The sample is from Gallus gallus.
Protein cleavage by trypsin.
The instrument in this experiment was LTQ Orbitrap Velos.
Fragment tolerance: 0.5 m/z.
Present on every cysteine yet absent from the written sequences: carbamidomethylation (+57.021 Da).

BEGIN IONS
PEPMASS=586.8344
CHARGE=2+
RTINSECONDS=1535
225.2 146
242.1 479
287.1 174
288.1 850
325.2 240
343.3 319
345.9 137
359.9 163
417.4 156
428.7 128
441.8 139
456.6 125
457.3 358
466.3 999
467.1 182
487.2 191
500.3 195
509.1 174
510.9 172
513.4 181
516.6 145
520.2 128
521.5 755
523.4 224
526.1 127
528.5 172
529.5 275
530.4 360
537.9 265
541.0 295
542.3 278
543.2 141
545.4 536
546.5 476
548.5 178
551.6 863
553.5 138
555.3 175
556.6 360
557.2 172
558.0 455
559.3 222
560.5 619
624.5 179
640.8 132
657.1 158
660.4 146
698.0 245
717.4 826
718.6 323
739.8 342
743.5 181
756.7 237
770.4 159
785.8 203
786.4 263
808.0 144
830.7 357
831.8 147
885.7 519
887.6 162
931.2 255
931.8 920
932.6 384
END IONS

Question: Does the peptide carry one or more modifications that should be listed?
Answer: No, none to report.

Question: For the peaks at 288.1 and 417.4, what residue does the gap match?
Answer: Gap of 129.3 observed, consistent with residue mass 129.0 for glutamate (E).

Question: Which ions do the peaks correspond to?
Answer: 288.1 = y2 +LR | 417.4 = y3 +E | 545.4 = y4 +K | 660.4 = y5 +D | 717.4 = y6 +G | 830.7 = y7 +L | 931.8 = y8 +T | 466.3 = y8++ | 530.4 = y9++ +Q | 242.1 = b2 +LQ | 343.3 = b3 +T | 513.4 = b5 +LG | 756.7 = b7 +DK | 885.7 = b8 +E | 225.2 = b2-NH3 | 325.2 = b3-H2O | 718.6 = y6 isotope | 831.8 = y7 isotope

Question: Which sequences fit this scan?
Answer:
1) LQTLGDKELR: confident

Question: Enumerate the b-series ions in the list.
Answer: b2, b3, b5, b7 and b8.

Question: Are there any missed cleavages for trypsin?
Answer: missed=1; after K7.

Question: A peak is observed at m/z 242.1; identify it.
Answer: What appears at m/z 242.1 is b2, namely the first 2 residues (LQ), charge 1+.